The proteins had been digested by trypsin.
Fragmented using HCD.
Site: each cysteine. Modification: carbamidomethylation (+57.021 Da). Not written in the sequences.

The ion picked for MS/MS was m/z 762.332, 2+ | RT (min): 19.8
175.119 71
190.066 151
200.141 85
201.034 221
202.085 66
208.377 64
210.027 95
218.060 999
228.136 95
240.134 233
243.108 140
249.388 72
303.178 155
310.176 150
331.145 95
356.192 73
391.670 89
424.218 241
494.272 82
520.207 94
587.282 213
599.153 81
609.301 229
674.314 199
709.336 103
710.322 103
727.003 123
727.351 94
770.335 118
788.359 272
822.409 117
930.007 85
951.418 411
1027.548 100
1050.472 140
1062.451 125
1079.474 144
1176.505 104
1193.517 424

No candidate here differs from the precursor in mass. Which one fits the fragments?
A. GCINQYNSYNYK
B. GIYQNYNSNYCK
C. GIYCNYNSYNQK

The answer is GCINQYNSYNYK, option A.

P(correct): 0.99
Assignments: 310.176 = y2, 424.218 = y3, 587.282 = y4, 674.314 = y5, 788.359 = y6, 951.418 = y7, 1079.474 = y8, 1193.517 = y9, 218.060 = b2, 331.145 = b3, 1062.451 = y8-NH3, 1176.505 = y9-NH3, 190.066 = a2, 200.141 = int. IN-CO, 228.136 = int. IN, 243.108 = int. NQ, 356.192 = int. INQ